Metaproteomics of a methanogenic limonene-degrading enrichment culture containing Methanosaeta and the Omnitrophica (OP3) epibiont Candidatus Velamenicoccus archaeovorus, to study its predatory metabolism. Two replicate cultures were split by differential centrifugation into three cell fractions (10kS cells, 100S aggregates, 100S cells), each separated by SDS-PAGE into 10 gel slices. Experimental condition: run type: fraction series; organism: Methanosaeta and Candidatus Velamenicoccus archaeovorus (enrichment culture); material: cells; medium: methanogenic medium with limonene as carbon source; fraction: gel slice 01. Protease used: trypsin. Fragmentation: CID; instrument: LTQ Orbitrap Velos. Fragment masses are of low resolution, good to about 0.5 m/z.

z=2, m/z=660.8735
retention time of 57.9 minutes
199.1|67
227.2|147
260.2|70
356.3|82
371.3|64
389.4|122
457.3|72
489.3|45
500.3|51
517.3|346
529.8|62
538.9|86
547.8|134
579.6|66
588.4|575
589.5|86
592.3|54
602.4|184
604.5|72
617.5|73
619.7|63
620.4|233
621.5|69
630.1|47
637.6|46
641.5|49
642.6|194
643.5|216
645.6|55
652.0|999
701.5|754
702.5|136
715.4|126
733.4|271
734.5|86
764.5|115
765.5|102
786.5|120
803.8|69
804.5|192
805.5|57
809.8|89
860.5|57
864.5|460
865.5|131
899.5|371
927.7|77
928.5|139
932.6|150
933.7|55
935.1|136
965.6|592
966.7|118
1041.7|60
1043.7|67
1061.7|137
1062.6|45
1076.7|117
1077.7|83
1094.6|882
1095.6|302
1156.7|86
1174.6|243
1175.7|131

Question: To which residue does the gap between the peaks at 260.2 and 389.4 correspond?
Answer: The observed gap, 129.2, agrees with the residue mass of glutamate (E), 129.0.

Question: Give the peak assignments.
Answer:
260.2  y2 +LK
389.4  y3 +E
517.3  y4 +Q
588.4  y5 +A
701.5  y6 +L
864.5  y7 +Y
965.6  y8 +T
1094.6  y9 +E
547.8  y9++
604.5  y10++ +L
227.2  b2 +LL
356.3  b3 +E
457.3  b4 +T
620.4  b5 +Y
733.4  b6 +L
804.5  b7 +A
932.6  b8 +Q
1061.7  b9 +E
1174.6  b10 +L
371.3  y3-H2O
500.3  y4-NH3
1076.7  y9-H2O
538.9  y9-H2O++
602.4  b5-H2O
715.4  b6-H2O
786.5  b7-H2O
1043.7  b9-H2O
1156.7  b10-H2O
199.1  a2
592.3  a5
652.0  parent-H2O++
589.5  y5 M+1
621.5  b5 M+1
702.5  y6 M+1
734.5  b6 M+1
805.5  b7 M+1
865.5  y7 M+1
933.7  b8 M+1
966.7  y8 M+1
1062.6  b9 M+1
1077.7  y9-H2O M+1
1095.6  y9 M+1
1175.7  b10 M+1

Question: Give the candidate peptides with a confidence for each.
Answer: LLETYLAQELK
Match probability: 0.99

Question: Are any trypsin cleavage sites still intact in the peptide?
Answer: No.

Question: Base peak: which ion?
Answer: The peak at m/z 652.0 is parent-H2O++: the whole peptide after loss of water.